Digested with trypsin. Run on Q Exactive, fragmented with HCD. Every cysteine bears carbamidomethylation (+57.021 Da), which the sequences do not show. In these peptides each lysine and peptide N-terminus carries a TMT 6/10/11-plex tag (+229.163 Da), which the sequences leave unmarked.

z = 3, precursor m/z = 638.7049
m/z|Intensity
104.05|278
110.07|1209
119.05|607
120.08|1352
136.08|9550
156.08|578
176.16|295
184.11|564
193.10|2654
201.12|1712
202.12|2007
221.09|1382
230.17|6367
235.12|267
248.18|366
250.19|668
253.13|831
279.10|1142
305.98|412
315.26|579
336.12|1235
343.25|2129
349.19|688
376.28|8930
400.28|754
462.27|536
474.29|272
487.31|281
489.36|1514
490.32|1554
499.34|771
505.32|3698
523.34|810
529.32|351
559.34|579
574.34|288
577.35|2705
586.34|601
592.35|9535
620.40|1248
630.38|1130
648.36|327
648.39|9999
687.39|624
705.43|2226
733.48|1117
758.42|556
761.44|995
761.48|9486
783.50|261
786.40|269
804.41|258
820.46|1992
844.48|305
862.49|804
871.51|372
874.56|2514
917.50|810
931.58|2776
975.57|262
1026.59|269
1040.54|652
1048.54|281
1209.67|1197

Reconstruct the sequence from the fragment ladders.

The uncharged mass of the precursor at m/z 638.7049 (3+) is 1913.093 Da.

Starting from water plus a proton (19.018), the y series reads from the C-terminus:
y1 376.28: +357.26 = K(+229.16)
y2 505.32: +129.04 = E
y3 592.35: +87.03 = S
y4 705.43: +113.08 = L/I
y5 820.46: +115.03 = D
y7 1040.54: +220.08 = a mass that would fit G + Y
The gap from the last y ion to the whole peptide (MH+) is 873.56, which corresponds to unidentified residues

b series from the N-terminal end, starting value H+ (1.007):
b1 343.25: +342.24 = L/I with the terminal +229.16
b2 490.32: +147.07 = F
b3 577.35: +87.03 = S
b4 648.39: +71.04 = A
b5 761.48: +113.09 = L/I
b6 874.56: +113.08 = L/I
b7 931.58: +57.02 = G
b9 1209.67: +278.09 = a mass that would fit D + Y, or F + M, or M + M(+15.99)

Between the cleavages of b 931.58 and y 820.46, by the precursor mass: 163.07 = Y

The peptide in the match is LFSALLGYDISEK, at 1913.092 Da by calculation. The masses do not tell L from I, so that choice is not read from the ladders.

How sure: 99%
Fragment ions: 376.28 (y1) | 505.32 (y2) | 592.35 (y3) | 705.43 (y4) | 820.46 (y5) | 1040.54 (y7) | 343.25 (b1) | 490.32 (b2) | 577.35 (b3) | 648.39 (b4) | 761.48 (b5) | 874.56 (b6) | 931.58 (b7) | 1209.67 (b9) | 487.31 (y2-18) | 574.34 (y3-18) | 559.34 (b3-18) | 630.38 (b4-18) | 315.26 (a1) | 620.40 (a4) | 733.48 (a5) | 193.10 (internal-GY-28) | 201.12 (internal-IS) | 221.09 (internal-GY) | 279.10 (internal-YD) | 336.12 (internal-GYD) | 120.08 (imm. F) | 136.08 (imm. Y) | 230.17 (intact tag)